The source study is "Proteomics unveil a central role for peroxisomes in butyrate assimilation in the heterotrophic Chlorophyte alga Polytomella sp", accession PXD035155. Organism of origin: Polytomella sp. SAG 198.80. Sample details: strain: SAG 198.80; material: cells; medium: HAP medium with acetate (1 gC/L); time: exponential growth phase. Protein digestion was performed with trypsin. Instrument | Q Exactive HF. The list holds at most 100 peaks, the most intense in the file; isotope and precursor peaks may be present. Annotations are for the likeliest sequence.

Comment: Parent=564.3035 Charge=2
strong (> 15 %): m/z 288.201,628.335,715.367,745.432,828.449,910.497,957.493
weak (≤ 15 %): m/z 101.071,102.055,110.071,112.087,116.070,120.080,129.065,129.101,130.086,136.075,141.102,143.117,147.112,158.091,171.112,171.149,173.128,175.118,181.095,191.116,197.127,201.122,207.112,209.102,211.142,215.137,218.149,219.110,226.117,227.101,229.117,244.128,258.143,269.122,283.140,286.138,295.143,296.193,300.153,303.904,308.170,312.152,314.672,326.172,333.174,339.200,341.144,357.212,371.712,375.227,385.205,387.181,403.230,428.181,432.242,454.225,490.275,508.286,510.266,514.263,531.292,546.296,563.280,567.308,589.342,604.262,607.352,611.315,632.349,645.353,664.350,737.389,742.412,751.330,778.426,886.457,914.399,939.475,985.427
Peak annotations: [(101.07, "Imm-Q"), (102.06, "Imm-E"), (112.09, "Imm-R-NH3"), (143.12, "a2+"), (158.09, "y1-NH3+"), (171.11, "b2+"), (173.13, "internal-IS-CO"), (175.12, "y1+"), (201.12, "internal-IS"), (226.12, "internal-PQ"), (229.12, "internal-DL"), (288.20, "y2+"), (300.15, "b3+"), (314.67, "y5++"), (341.14, "internal-PQD"), (403.23, "y3+"), (454.23, "internal-PQDL"), (514.26, "y4-NH3+"), (611.32, "y5-NH3+"), (628.34, "y5+"), (715.37, "y6+"), (828.45, "y7+"), (939.48, "y8-H2O+"), (957.49, "y8+")]
Candidate: GIEISPQDLR
Posterior probability: 99%
Elemental formula: C48H82N14O17 | Theoretical neutral mass: 1126.5982 Da | Share of listed intensity explained: 58% | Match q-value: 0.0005